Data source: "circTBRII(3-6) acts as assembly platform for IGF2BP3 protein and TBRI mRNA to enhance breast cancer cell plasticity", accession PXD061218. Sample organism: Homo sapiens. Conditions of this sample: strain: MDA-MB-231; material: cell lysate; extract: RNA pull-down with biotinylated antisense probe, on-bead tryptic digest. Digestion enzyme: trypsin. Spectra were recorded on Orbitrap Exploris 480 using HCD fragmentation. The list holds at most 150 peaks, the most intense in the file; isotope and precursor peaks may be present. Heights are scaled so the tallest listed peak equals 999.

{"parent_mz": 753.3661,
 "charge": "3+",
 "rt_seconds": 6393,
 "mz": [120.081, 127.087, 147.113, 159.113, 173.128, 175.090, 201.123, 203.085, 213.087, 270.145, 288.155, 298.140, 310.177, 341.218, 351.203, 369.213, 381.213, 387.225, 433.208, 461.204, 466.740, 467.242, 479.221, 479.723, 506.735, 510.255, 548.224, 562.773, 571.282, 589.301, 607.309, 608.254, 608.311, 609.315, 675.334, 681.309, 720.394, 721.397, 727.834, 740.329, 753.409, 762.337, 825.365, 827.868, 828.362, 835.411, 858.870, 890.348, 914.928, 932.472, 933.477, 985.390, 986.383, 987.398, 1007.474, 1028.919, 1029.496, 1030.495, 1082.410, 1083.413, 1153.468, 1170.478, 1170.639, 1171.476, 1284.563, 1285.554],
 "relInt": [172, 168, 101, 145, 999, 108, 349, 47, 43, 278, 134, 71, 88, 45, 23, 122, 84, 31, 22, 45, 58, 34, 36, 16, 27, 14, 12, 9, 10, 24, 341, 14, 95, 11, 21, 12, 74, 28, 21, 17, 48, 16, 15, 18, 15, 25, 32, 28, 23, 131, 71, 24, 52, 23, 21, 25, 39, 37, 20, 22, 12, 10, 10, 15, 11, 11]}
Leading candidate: unidentified